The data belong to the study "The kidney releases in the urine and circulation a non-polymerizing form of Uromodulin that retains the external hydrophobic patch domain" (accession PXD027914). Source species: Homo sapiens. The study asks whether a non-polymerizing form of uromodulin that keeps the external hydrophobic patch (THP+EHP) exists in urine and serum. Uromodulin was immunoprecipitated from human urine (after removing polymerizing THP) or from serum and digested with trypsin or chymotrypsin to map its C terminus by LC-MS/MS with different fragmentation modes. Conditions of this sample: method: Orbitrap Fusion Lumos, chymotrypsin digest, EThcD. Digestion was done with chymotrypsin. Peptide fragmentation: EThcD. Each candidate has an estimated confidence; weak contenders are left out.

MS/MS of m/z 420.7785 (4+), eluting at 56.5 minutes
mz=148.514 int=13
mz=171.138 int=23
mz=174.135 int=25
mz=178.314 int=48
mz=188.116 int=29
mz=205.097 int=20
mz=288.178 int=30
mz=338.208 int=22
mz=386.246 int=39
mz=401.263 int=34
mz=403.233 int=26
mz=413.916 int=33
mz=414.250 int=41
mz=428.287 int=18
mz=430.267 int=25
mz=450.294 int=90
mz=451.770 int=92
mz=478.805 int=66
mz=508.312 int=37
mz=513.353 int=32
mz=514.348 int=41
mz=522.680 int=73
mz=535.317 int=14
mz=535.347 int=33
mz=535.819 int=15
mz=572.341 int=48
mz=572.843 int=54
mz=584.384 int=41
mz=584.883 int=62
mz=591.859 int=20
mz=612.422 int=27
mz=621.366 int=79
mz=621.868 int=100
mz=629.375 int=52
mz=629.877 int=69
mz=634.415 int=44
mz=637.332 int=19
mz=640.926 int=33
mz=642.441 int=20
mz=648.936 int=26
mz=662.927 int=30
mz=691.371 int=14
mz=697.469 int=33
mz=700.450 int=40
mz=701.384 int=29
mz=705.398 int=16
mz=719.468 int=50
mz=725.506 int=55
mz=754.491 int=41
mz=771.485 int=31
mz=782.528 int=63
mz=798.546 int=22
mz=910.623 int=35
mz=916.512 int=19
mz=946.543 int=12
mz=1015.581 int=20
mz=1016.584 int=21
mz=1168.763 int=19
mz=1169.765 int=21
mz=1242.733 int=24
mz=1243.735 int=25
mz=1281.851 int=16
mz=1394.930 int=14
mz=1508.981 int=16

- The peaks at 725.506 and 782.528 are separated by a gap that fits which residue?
  A gap of 57.022 fits glycine (G), residue mass 57.021.

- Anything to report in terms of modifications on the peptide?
  No.

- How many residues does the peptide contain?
  Number of residues: 15.

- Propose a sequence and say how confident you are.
  RNILKEKGIVVGIKL, very high, 99%

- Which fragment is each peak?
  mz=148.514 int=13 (none)
mz=171.138 int=23 (none)
mz=174.135 int=25 (c1)
mz=178.314 int=48 (none)
mz=188.116 int=29 (none)
mz=205.097 int=20 (none)
mz=288.178 int=30 (c2)
mz=338.208 int=22 (none)
mz=386.246 int=39 (c6^2)
mz=401.263 int=34 (c3)
mz=403.233 int=26 (none)
mz=413.916 int=33 (none)
mz=414.250 int=41 (none)
mz=428.287 int=18 (none)
mz=430.267 int=25 (none)
mz=450.294 int=90 (c7^2)
mz=451.770 int=92 (none)
mz=478.805 int=66 (c8^2)
mz=508.312 int=37 (none)
mz=513.353 int=32 (z5)
mz=514.348 int=41 (c4)
mz=522.680 int=73 (c14^3)
mz=535.317 int=14 (none)
mz=535.347 int=33 (c9^2)
mz=535.819 int=15 (none)
mz=572.341 int=48 (none)
mz=572.843 int=54 (none)
mz=584.384 int=41 (z11^2)
mz=584.883 int=62 (c10^2)
mz=591.859 int=20 (none)
mz=612.422 int=27 (z6)
mz=621.366 int=79 (none)
mz=621.868 int=100 (none)
mz=629.375 int=52 (none)
mz=629.877 int=69 (none)
mz=634.415 int=44 (c11^2)
mz=637.332 int=19 (none)
mz=640.926 int=33 (z12^2)
mz=642.441 int=20 (c5)
mz=648.936 int=26 (y12^2)
mz=662.927 int=30 (c12^2)
mz=691.371 int=14 (none)
mz=697.469 int=33 (z13^2)
mz=700.450 int=40 (none)
mz=701.384 int=29 (none)
mz=705.398 int=16 (none)
mz=719.468 int=50 (c13^2)
mz=725.506 int=55 (z7)
mz=754.491 int=41 (z14^2)
mz=771.485 int=31 (c6)
mz=782.528 int=63 (z8)
mz=798.546 int=22 (y8)
mz=910.623 int=35 (z9)
mz=916.512 int=19 (none)
mz=946.543 int=12 (none)
mz=1015.581 int=20 (none)
mz=1016.584 int=21 (none)
mz=1168.763 int=19 (c10)
mz=1169.765 int=21 (c10+i)
mz=1242.733 int=24 (none)
mz=1243.735 int=25 (none)
mz=1281.851 int=16 (z12+H)
mz=1394.930 int=14 (z13+H)
mz=1508.981 int=16 (z14+H)

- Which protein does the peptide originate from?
  Fructose-bisphosphate aldolase B (ALDOB, P05062), residues 95 to 109.